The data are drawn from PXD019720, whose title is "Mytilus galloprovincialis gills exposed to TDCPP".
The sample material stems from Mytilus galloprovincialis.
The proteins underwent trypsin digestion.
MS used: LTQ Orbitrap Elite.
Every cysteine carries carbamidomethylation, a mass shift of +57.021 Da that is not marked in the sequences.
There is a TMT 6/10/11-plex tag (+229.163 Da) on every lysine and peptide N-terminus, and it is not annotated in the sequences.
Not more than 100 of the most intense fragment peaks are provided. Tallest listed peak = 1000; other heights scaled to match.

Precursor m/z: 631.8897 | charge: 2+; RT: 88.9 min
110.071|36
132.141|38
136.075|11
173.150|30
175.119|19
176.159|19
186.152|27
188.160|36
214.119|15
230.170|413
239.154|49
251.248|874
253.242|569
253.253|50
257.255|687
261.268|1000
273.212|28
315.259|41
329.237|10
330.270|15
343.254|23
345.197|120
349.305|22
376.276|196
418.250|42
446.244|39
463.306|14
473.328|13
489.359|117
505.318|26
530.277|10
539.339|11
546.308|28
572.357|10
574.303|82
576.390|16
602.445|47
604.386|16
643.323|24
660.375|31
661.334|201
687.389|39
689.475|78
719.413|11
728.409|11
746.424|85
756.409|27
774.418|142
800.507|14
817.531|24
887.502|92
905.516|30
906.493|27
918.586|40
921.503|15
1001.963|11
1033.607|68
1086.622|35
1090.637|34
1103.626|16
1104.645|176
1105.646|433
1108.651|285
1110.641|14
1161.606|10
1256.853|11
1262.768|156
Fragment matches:
376.276,y1 +K
489.359,y2 +L
602.445,y3 +I
689.475,y4 +S
817.531,y5 +Q
918.586,y6 +T
345.197,b1 +D
446.244,b2 +T
574.303,b3 +Q
661.334,b4 +S
774.418,b5 +I
887.502,b6 +L
800.507,y5-NH3
643.323,b4-H2O
756.409,b5-H2O
418.250,a2
546.308,a3
746.424,a5
1262.768,prec
230.170,whole tag
Interpretation: DTQSILK (prob. 0.99)
Molecular formula: C50[13C]8H101N11[15N]2O17 | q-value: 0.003 | Neutral mass: 1261.765 Da